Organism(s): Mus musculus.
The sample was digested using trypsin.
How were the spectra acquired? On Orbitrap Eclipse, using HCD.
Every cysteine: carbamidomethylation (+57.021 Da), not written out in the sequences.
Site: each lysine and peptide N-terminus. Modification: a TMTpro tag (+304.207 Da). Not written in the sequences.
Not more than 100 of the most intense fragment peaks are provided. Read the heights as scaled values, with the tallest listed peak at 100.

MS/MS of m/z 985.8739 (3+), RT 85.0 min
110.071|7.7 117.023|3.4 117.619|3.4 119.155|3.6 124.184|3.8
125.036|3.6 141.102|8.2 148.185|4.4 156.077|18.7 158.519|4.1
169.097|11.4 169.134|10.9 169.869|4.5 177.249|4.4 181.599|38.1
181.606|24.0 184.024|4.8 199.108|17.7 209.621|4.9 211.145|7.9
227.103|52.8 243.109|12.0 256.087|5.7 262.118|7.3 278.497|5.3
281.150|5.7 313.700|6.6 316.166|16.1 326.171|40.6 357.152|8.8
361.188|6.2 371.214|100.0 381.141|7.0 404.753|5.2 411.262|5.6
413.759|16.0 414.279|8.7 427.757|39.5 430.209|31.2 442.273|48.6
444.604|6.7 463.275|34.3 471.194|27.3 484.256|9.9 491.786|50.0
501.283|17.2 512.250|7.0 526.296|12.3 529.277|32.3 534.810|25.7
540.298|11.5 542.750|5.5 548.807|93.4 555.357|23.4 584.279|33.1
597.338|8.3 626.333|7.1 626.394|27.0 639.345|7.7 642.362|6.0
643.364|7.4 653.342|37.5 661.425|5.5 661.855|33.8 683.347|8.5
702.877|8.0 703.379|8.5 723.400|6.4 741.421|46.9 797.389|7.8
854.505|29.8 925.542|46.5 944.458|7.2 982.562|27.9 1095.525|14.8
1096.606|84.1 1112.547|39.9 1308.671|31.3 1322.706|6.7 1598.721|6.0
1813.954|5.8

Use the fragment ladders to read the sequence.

The precursor at m/z 985.8739 with charge 3+ has a neutral mass of 2954.600 Da.

y ladder as read from the C-terminus, with water plus a proton (19.018) as the base:
y1 156.077: +137.059 = H
y2 243.109: +87.032 = S
y 357.152: +114.043 = a mass that would fit N, or G + G
y 471.194: +114.042 = N
y 584.279: +113.085 = L/I
y 683.347: +99.068 = V
y 797.389: +114.042 = N
y 944.458: +147.069 = F
y 1112.547: +168.089 = a gap that fits A + P (order open)
y 1308.671: +196.124 = a gap that fits P + V (order open)
Last y ion to MH+: 1646.94 = a gap of unknown composition

Reading the b ions from the N-terminus, with a proton (1.007) as the start:
b1 442.273: +441.266 = H with the terminal +304.21
b2 555.357: +113.084 = L/I
b3 626.394: +71.037 = A
b4 741.421: +115.027 = D
b5 854.505: +113.084 = L/I
b6 925.542: +71.037 = A
b7 982.562: +57.020 = G
b8 1096.606: +114.044 = N
b10 1322.706: +226.100 = a gap that fits E + P (order open)

Joining the ladders at b 1322.706 and y 1308.671: 325.24 = a gap of unknown composition

These singly charged ions give only part of the sequence: HLADLAGN{226.100}{325.24}{196.124}{168.089}FNVLN{114.043}SH. Read L as L or I.

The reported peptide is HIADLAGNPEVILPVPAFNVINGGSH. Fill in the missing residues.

PE accounts for the 226.100 gap (calc. 226.095).
VIL accounts for the 325.24 gap (calc. 325.237).
PV accounts for the 196.124 gap (calc. 196.121).
PA accounts for the 168.089 gap (calc. 168.090).
GG accounts for the 114.043 gap (calc. 114.043).
Peptide mass: 2954.594 Da (calculated).

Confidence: 99%
Peak labels:
110.07,Imm-H
141.10,internal PA-CO
156.08,y1+
169.10,internal PA
199.11,internal PE-CO
211.15,internal LP
227.10,internal PE
243.11,y2+
262.12,internal FN
313.70,b3++
316.17,internal PAF
326.17,internal PEV
357.15,y4+
361.19,internal FNV
371.21,b4++
414.28,a1+
427.76,b5++
430.21,internal PAFN
442.27,b1+
463.28,b6++
471.19,y5+
491.79,b7++
529.28,internal PAFNV
540.30,b8-NH3++
548.81,b8++
555.36,b2+
584.28,y6+
597.34,b9++
626.33,internal PVPAFN
626.39,b3+
642.36,internal PAFNVI
653.34,b10-NH3++
661.86,b10++
683.35,y7+
702.88,b11-NH3++
703.38,b11-NH3++ 13C
741.42,b4+
797.39,y8+
854.51,b5+
925.54,b6+
944.46,y9+
982.56,b7+
1095.53,y11-NH3+
1096.61,b8+
1112.55,y11+
1308.67,y13+
1322.71,b10+